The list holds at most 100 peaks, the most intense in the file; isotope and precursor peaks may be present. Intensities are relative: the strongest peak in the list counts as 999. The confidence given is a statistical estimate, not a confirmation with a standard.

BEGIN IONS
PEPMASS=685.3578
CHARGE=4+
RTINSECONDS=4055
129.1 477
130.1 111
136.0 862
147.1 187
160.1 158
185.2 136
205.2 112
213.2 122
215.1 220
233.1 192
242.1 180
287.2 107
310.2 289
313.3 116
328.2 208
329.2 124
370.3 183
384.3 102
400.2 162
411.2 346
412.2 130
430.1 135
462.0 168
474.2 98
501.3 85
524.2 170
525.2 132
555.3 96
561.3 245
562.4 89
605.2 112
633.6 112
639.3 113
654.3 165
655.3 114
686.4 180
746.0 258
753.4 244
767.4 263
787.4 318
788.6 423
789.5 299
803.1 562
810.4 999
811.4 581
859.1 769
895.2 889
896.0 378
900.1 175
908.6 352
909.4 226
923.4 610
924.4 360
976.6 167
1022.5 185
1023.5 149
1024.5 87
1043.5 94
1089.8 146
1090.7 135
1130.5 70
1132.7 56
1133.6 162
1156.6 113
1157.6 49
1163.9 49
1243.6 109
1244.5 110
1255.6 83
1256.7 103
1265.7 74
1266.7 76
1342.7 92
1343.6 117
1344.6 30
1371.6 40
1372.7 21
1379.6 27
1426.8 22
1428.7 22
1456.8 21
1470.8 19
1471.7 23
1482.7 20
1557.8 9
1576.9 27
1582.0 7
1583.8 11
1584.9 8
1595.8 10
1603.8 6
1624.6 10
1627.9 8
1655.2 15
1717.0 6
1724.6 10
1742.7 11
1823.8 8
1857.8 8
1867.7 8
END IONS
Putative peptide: MTLKSPEYPDGRDIIVIGNDITYK
Reliability: 0.99
Modifications: none
Formula: C122H196N30O39S
Calculated monoisotopic mass: 2737.3997 Da
Mass error: +0.9 ppm
Share of listed intensity explained: 58%
Neutral mass: 2737.402 Da
Order not shown by the fragments: M1-T2, L3-K4, P6-E7, P9-D10, G11-D13, D20-I21
Fragment ions: 810.4 = y7, 895.2 = y16++, 136.0 = immonium Y, 859.1 = b15++, 923.4 = y8, 811.4 = y7 iso1, 129.1 = y1-H2O, 924.4 = y8 iso1, 908.6 = b16++, 411.2 = y3, 787.4 = b7, 310.2 = y2, 746.0 = b13++, 561.3 = b5, 753.4 = y6, 215.1 = b2-H2O, 328.2 = b3-H2O, 233.1 = b2, 147.1 = y1, 1022.5 = y9, 524.2 = y4 or b9++, 976.6 = y17++, 1023.5 = y9 iso1, 1089.8 = y19++, 412.2 = y3 iso1, 639.3 = y5, 205.2 = a2, 474.2 = b4, 562.4 = b5 iso1, 1576.9 = y14, 1603.8 = b14

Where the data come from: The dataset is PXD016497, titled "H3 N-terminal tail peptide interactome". The sample is from Xenopus laevis. Sample details: material: egg extract; extract: biotinylated H3.3 N-terminal tail peptide pull-down, streptavidin beads. Peptides were produced with trypsin as the protease. Recorded with HCD fragmentation (instrument: Orbitrap Fusion). Low-resolution MS/MS; allow 0.5 m/z on fragment masses.